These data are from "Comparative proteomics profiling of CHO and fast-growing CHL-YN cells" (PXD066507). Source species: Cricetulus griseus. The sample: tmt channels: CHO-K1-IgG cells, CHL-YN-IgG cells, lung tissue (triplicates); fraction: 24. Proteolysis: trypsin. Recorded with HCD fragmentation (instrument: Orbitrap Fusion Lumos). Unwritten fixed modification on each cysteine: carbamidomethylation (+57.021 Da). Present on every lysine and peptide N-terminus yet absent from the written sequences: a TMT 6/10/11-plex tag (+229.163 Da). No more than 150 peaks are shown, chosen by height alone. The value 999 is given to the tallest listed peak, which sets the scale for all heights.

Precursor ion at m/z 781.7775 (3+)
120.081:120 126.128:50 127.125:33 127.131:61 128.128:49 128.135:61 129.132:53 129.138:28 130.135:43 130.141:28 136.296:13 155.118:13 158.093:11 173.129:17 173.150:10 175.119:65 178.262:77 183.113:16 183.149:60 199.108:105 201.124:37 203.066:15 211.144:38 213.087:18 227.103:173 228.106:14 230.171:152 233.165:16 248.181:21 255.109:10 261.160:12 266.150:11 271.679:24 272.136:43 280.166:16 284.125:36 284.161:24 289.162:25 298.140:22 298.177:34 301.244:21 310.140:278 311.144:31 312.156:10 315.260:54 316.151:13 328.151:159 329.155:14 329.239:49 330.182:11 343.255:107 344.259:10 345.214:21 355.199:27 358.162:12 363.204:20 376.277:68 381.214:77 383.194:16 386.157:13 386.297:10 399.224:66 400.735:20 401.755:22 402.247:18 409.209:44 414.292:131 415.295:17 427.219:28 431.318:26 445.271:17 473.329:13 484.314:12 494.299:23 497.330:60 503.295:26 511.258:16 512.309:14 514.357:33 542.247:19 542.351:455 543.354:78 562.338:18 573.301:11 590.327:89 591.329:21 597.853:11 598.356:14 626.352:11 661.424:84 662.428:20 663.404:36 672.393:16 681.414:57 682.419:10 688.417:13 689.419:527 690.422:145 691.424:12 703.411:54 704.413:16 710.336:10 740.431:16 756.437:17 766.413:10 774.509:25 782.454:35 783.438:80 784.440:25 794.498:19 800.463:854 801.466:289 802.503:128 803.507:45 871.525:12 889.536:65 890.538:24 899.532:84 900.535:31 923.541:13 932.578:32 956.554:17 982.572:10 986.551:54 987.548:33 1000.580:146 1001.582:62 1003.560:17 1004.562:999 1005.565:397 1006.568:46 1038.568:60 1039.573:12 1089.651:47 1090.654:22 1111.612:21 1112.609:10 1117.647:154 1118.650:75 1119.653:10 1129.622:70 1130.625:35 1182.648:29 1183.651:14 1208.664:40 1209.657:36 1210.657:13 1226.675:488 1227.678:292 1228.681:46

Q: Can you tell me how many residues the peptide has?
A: Residues: 19.

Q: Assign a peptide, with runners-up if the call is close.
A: IAQFLSDIPETVPLSTINR
Confidence in the match: 0.99
Other candidates: none

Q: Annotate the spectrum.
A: imm F (120.081), tag reporter (126.128), tag reporter (127.125), tag reporter (127.131), tag reporter (128.128), tag reporter (128.135), tag reporter (129.132), tag reporter (129.138), tag reporter (130.135), tag reporter (130.141), y1-NH3 (158.093), LS-CO internal (173.129), y1 (175.119), LS-H2O internal (183.113), IP-CO internal (183.149), PE-CO internal (199.108), LS internal (201.124), SD internal (203.066), IP internal (211.144), PE internal (227.103), PE internal 13C (228.106), whole tag (230.171), FL-CO internal (233.165), FL internal (261.160), y2-NH3 (272.136), TVP-H2O internal (280.166), y2 (289.162), LSD-H2O internal (298.140), TVP internal (298.177), PET-H2O internal (310.140), PET-H2O internal 13C (311.144), a1 (315.260), LSD internal (316.151), PET internal (328.151), PET internal 13C (329.155), b1 (343.255), b1 13C (344.259), a2 (386.297), PLST internal (399.224), y7^2 (400.735), y3 (402.247), b2 (414.292), b2 13C (415.295), PETV internal (427.219), y4 (503.295), PLSTI internal (512.309), a3 (514.357), b3 (542.351), b3 13C (543.354), y5-NH3 (573.301), y5 (590.327), y5 13C (591.329), PLSTIN internal (626.352), a4 (661.424), a4 13C (662.428), b4-NH3 (672.393), b4 (689.419), b4 13C (690.422), b4 13C2 (691.424), y6 (703.411), y6 13C (704.413), a5 (774.509), y7-NH3 (783.438), y7-NH3 13C (784.440), y7 (800.463), y7 13C (801.466), b5 (802.503), b5 13C (803.507), b6-H2O (871.525), b6 (889.536), b6 13C (890.538), y8 (899.532), y8 13C (900.535), y9-H2O (982.572), b7-H2O (986.551), b7-H2O 13C (987.548), y9 (1000.580), y9 13C (1001.582), b7 (1004.562), b7 13C (1005.565), b7 13C2 (1006.568), a8 (1089.651), a8 13C (1090.654), y10-H2O (1111.612), y10-H2O 13C (1112.609), b8 (1117.647), b8 13C (1118.650), b8 13C2 (1119.653), y10 (1129.622), y10 13C (1130.625), y11-H2O (1208.664), y11-H2O 13C (1209.657), y11-H2O 13C2 (1210.657), y11 (1226.675), y11 13C (1227.678), y11 13C2 (1228.681)

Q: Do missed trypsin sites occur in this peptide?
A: No site was missed.

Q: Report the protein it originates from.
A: LOW QUALITY PROTEIN: 3-ketoacyl-CoA thiolase B, peroxisomal isoform X2 (LOC100754813, A0A9J7G0A4), residues 103 to 121 (not unique: other genes encoding it, 5).

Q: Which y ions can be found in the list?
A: y1, y2, y3, y4, y5, y6, y7, y8, y9, y10 and y11.